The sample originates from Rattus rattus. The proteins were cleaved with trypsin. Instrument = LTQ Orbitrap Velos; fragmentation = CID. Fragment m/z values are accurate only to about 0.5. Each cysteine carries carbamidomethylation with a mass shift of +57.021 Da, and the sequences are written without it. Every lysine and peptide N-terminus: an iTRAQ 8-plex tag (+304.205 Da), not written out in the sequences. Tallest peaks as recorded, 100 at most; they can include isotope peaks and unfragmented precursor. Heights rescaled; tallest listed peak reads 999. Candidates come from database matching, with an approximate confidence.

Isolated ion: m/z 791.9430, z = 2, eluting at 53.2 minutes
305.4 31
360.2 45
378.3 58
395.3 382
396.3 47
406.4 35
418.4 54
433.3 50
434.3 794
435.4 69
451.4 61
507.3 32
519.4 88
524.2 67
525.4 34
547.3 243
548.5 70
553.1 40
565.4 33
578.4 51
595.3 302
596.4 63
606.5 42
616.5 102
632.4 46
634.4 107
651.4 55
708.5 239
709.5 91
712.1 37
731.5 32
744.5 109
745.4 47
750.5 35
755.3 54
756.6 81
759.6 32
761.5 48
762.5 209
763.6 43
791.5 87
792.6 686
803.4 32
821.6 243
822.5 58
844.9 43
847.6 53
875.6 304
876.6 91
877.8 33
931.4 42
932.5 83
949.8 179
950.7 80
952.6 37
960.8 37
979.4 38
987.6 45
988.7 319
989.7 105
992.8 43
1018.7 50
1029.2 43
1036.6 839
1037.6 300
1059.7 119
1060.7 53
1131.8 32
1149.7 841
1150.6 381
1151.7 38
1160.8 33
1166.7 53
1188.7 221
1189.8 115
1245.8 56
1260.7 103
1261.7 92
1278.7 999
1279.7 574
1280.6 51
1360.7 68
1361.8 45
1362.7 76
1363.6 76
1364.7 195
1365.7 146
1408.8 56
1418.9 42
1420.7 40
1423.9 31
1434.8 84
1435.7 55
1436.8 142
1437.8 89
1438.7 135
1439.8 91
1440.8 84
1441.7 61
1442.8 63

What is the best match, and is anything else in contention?
- EISQLIAEGYR | 0.99

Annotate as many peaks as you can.
395.3 is y3; 595.3 is y5; 708.5 is y6; 821.6 is y7; 949.8 is y8; 1036.6 is y9; 1149.7 is y10; 434.3 is b1; 547.3 is b2; 634.4 is b3; 762.5 is b4; 875.6 is b5; 988.7 is b6; 1059.7 is b7; 1188.7 is b8; 1245.8 is b9; 1408.8 is b10; 378.3 is y3-NH3; 507.3 is y4-NH3; 578.4 is y5-NH3; 932.5 is y8-NH3; 1018.7 is y9-H2O; 1131.8 is y10-H2O; 616.5 is b3-H2O; 744.5 is b4-H2O; 406.4 is a1; 606.5 is a3; 847.6 is a5; 1160.8 is a8; 396.3 is y3 isotope; 435.4 is b1 isotope; 548.5 is b2 isotope; 596.4 is y5 isotope; 709.5 is y6 isotope; 745.4 is b4-H2O isotope; 763.6 is b4 isotope; 822.5 is y7 isotope; 876.6 is b5 isotope; 950.7 is y8 isotope; 989.7 is b6 isotope; 1037.6 is y9 isotope; 1060.7 is b7 isotope; 1150.6 is y10 isotope; 1189.8 is b8 isotope

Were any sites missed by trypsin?
No missed sites.